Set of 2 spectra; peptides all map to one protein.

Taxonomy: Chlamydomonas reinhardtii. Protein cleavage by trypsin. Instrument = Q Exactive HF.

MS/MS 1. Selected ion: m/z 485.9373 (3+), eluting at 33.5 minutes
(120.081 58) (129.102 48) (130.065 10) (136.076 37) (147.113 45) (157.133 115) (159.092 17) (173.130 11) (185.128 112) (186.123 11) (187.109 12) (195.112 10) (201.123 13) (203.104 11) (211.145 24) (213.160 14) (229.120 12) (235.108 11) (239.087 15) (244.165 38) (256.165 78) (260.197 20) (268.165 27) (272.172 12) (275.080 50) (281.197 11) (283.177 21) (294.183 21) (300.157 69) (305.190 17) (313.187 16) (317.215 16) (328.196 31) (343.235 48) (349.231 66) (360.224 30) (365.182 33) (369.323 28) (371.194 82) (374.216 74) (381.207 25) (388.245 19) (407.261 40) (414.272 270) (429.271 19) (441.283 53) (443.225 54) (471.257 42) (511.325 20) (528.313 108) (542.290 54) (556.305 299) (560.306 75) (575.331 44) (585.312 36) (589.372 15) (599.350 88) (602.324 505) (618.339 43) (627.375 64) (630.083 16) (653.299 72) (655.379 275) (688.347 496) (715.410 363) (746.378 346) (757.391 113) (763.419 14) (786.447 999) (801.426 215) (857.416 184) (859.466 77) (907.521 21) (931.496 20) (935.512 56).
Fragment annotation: {"b3-H2O++": 120.08, "y1-H2O+": 129.10, "y1+": 147.11, "b2+": 186.12, "y2-NH3+": 187.11, "internal AAI": 256.17, "internal PLG": 268.17, "internal AID": 300.16, "y3+": 317.22, "b4+": 328.20, "internal AAID": 371.19, "y4+": 414.27, "b5+": 441.28, "y5+": 528.31, "b6+": 556.31, "b7+": 655.38, "y6+": 688.35, "y7+": 801.43}
Candidates, best first:
* GKAAIDVIC[Carbamidomethyl]NPLGK, probability 99%

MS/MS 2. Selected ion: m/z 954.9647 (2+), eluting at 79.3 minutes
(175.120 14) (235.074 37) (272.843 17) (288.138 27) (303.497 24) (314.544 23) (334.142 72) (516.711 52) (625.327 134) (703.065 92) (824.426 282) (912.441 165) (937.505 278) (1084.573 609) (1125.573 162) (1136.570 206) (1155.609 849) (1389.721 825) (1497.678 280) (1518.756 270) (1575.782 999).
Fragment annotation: {"y1+": 175.12, "b2+": 235.07, "b3+": 334.14, "y5+": 625.33, "y7+": 824.43, "y8+": 937.51, "y9+": 1084.57, "y10+": 1155.61, "y12+": 1389.72, "y13+": 1518.76, "y14+": 1575.78}
Candidates, best first:
* M[Oxidation]SVGESFAFLAQSSYIR, probability 99%

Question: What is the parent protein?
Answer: ADP,ATP carrier protein (CHLRE_08g358526v5, A8JID6).

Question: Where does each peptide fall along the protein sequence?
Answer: MSVGESFAFLAQSSYIR (332-348), GKAAIDVICNPLGK (494-507).

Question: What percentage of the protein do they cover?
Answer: The covered part amounts to 31 of 577 residues (5%).